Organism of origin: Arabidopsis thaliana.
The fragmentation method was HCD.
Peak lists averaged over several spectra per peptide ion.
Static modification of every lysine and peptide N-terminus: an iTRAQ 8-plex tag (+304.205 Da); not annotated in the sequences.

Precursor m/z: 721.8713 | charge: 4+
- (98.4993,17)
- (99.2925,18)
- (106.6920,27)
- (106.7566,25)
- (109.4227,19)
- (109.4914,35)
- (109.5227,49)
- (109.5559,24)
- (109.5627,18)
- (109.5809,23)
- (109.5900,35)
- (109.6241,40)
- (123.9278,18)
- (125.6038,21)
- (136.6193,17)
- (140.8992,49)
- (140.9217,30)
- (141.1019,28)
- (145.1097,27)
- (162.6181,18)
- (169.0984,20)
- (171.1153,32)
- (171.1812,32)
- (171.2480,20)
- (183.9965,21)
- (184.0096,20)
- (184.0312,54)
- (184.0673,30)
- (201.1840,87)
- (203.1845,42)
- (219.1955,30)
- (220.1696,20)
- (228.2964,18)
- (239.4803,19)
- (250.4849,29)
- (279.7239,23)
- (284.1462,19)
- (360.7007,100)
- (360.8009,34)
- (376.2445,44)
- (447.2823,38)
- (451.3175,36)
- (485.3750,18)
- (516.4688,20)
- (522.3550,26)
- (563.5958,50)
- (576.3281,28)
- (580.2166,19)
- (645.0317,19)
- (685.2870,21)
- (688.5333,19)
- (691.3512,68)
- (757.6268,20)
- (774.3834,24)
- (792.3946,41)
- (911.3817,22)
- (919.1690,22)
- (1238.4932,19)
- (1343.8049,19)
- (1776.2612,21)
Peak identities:
- 376.2445: b1
- 447.2823: b2
- 451.3175: y1
- 522.3550: y2
- 576.3281: b3
- 691.3512: b4
- 774.3834: b5-H2O
- 792.3946: b5
Putative peptide: AAEDTPPATASSDSSSTTAAAAPAK
Chance of being right: 90%
Modifications: only the fixed ones | Chemical formula: C106[13C]14H198N32[15N]2O47 | Source protein: Photosystem I reaction center subunit IV B, chloroplastic (PSAE2, Q9S714) | Residues: 47-71 | Stretches of unproven order: P6-P23